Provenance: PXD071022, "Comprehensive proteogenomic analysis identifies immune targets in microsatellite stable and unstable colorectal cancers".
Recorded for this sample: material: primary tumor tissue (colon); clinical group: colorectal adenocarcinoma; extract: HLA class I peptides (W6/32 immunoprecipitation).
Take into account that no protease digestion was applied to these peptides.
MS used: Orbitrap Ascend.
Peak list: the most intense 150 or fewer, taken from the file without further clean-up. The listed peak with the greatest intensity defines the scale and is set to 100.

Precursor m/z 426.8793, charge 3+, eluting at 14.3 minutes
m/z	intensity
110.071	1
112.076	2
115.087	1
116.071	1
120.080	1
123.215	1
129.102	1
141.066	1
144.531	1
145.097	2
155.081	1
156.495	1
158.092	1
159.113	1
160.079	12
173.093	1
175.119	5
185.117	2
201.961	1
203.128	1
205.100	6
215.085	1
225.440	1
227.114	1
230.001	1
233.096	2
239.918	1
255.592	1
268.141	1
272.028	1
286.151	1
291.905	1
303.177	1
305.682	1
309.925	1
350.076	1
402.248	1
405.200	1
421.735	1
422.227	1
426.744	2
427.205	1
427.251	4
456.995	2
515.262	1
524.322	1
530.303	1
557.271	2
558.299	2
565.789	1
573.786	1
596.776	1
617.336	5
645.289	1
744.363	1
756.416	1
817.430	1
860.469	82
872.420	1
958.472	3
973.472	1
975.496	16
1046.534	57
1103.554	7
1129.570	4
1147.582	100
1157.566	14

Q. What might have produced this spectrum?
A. MTADSRSQVQR
Conf.: 0.99

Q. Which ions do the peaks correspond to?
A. 1147.582 is y10; 860.469 is y7; 1046.534 is y9; 975.496 is y8; 205.100 is a2; 617.336 is y5; 175.119 is y1; 1129.570 is y10-H2O; 958.472 is y8-NH3; 145.097 is TA-CO internal; 233.096 is b2; 215.085 is b2-H2O; 530.303 is y4; 422.227 is y7-NH3²⁺; 286.151 is y2-NH3; 515.262 is y9-NH3²⁺; 756.416 is y6-NH3; 158.092 is y1-NH3; 155.081 is TA-H2O internal; 303.177 is y2; 173.093 is TA internal; 421.735 is y7-H2O²⁺; 402.248 is y3